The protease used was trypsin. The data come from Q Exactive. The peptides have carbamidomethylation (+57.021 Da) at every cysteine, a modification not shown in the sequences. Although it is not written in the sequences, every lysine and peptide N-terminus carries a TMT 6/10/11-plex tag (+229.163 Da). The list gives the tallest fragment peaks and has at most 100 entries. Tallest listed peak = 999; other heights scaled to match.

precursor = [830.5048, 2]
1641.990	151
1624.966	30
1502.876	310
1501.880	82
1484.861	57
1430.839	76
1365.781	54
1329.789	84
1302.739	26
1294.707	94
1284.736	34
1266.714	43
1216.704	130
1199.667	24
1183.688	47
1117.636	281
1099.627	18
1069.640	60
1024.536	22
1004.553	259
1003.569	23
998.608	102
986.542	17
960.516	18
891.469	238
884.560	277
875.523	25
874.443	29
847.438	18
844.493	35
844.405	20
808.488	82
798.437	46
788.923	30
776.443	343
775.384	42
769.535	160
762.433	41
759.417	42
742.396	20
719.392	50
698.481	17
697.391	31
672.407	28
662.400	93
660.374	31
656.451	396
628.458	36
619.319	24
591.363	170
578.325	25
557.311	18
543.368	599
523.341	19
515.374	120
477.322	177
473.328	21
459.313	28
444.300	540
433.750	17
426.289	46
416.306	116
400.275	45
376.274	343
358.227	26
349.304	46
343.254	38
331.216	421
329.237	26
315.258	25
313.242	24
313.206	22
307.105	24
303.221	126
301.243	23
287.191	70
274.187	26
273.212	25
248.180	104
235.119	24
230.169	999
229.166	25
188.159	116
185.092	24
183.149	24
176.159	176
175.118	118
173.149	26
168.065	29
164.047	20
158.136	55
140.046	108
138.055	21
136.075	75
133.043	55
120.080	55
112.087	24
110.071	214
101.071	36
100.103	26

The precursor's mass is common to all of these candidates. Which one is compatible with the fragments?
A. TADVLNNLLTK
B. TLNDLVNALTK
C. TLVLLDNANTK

C

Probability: 99%
Assigned peaks: whole tag at 230.169, a1+ at 303.221, b1+ at 331.216, y1+ at 376.274, a2+ at 416.306, b2-H2O+ at 426.289, b2+ at 444.300, y2-H2O+ at 459.313, y2+ at 477.322, a3+ at 515.374, b3+ at 543.368, y3+ at 591.363, a4+ at 628.458, b4+ at 656.451, y4+ at 662.400, y5-NH3+ at 759.417, b5+ at 769.535, y5+ at 776.443, y6-NH3+ at 874.443, b6+ at 884.560, y6+ at 891.469, y7-H2O+ at 986.542, b7+ at 998.608, y7+ at 1004.553, b8+ at 1069.640, y8-H2O+ at 1099.627, y8+ at 1117.636, b9+ at 1183.688, y9+ at 1216.704, b10-H2O+ at 1266.714, b10+ at 1284.736, y10+ at 1329.789